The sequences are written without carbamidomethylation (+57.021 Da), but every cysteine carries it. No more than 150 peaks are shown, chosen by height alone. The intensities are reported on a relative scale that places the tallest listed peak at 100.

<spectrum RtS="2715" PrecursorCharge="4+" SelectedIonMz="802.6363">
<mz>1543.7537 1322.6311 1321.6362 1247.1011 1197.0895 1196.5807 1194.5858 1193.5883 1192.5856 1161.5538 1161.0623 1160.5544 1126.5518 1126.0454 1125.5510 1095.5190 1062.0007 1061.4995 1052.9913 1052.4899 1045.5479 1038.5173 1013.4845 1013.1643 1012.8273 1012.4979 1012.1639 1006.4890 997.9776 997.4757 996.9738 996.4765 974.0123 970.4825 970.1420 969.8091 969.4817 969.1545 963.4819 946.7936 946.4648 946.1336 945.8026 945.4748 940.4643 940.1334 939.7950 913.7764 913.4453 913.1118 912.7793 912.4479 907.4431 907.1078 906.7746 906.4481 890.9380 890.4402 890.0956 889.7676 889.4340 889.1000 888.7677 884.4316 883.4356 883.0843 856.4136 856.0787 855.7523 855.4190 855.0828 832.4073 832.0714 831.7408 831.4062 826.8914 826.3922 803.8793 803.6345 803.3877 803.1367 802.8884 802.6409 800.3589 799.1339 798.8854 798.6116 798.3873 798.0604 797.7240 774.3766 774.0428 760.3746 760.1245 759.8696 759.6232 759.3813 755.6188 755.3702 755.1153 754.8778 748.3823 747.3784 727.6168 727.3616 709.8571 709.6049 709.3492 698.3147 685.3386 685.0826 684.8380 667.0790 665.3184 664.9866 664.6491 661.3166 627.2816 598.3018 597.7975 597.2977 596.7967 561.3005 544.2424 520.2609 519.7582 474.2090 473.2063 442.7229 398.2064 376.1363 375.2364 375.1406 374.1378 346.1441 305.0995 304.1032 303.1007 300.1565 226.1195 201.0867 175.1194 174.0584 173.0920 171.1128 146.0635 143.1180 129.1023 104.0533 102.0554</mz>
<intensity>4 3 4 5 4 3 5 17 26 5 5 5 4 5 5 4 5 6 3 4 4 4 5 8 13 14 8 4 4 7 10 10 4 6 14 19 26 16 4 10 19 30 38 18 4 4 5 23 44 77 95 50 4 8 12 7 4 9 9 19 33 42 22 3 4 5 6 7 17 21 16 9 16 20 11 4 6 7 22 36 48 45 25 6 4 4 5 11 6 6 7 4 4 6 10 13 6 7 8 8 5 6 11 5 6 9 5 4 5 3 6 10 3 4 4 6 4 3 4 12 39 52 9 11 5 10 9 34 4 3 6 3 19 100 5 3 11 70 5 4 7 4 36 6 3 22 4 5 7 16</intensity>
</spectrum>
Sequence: (ac)-MEAVATATAAKEPDKGCIEPGPGHWGELSR
Posterior probability: 0.99
Elemental formula: C137H215N39O46S2
Calculated monoisotopic mass: 3206.5125 Da
Matched intensity: 81%
Source protein: Coiled-coil domain-containing protein 97 (CCDC97, Q96F63)
Species: Homo sapiens
Neutral mass: 3206.516 Da
Assignments: 175.1194 is y1 | 375.2364 is y3 | 561.3005 is y5 | 747.3784 is y6 | 442.7229 is y7++ | 1038.5173 is y9 | 519.7582 is y9++ | 1192.5856 is y11 | 596.7967 is y11++ | 398.2064 is y11+++ | 1321.6362 is y12 | 661.3166 is y12++ | 826.3922 is y15++ | 996.4765 is y18++ | 664.6491 is y18+++ | 1160.5544 is y21++ | 774.0428 is y21+++ | 797.7240 is y22+++ | 831.4062 is y23+++ | 855.0828 is y24+++ | 888.7677 is y25+++ | 912.4479 is y26+++ | 945.4748 is y27+++ | 969.1545 is y28+++ | 1012.1639 is y29+++ | 174.0584 is b1 | 303.1007 is b2 | 374.1378 is b3 | 473.2063 is b4 | 544.2424 is b5 | 883.0843 is b25+++ | 709.3492 is y13-NH3++ | 1052.4899 is y19-NH3++ | 627.2816 is b6-H2O | 698.3147 is b7-H2O | 146.0635 is a1 | 346.1441 is a3 | 798.3873 is parent-NH3++++ | 802.6409 is parent++++ | 143.1180 is int(AV-CO) | 171.1128 is int(AV) | 173.0920 is int(AT) | 201.0867 is int(EA) | 300.1565 is int(EAV) | 102.0554 is immonium E | 104.0533 is immonium M | 304.1032 is b2 iso1 | 375.1406 is b3 iso1 | 474.2090 is b4 iso1 | 520.2609 is y9++ iso1 | 597.2977 is y11++ iso1 | 597.7975 is y11++ iso2 | 598.3018 is y11++ iso3 | 664.9866 is y18+++ iso1 | 665.3184 is y18+++ iso2 | 748.3823 is y6 iso1 | 774.3766 is y21+++ iso1 | 798.0604 is y22+++ iso1 | 802.8884 is parent++++ iso1 | 803.1367 is parent++++ iso2 | 803.3877 is parent++++ iso3 | 826.8914 is y15++ iso1 | 831.7408 is y23+++ iso1 | 832.0714 is y23+++ iso2 | 832.4073 is y23+++ iso3 | 855.4190 is y24+++ iso1 | 855.7523 is y24+++ iso2 | 889.1000 is y25+++ iso1 | 889.4340 is y25+++ iso2 | 889.7676 is y25+++ iso3 | 912.7793 is y26+++ iso1 | 913.1118 is y26+++ iso2 | 913.4453 is y26+++ iso3 | 945.8026 is y27+++ iso1 | 946.1336 is y27+++ iso2 | 946.4648 is y27+++ iso3 | 969.4817 is y28+++ iso1 | 969.8091 is y28+++ iso2 | 970.1420 is y28+++ iso3 | 996.9738 is y18++ iso1 | 997.4757 is y18++ iso2 | 997.9776 is y18++ iso3 | 1012.4979 is y29+++ iso1 | 1012.8273 is y29+++ iso2 | 1013.1643 is y29+++ iso3 | 1052.9913 is y19-NH3++ iso1 | 1161.0623 is y21++ iso1 | 1161.5538 is y21++ iso2 | 1193.5883 is y11 iso1 | 1194.5858 is y11 iso2 | 1322.6311 is y12 iso1

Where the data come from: Species: Homo sapiens. Sample conditions: strain: HEK293T; medium: DMEM with 10% fetal calf serum and 2 mM glutamine; method: Q Exactive, HCD, label-free. The protease used was trypsin. For these spectra the fragmentation method was HCD.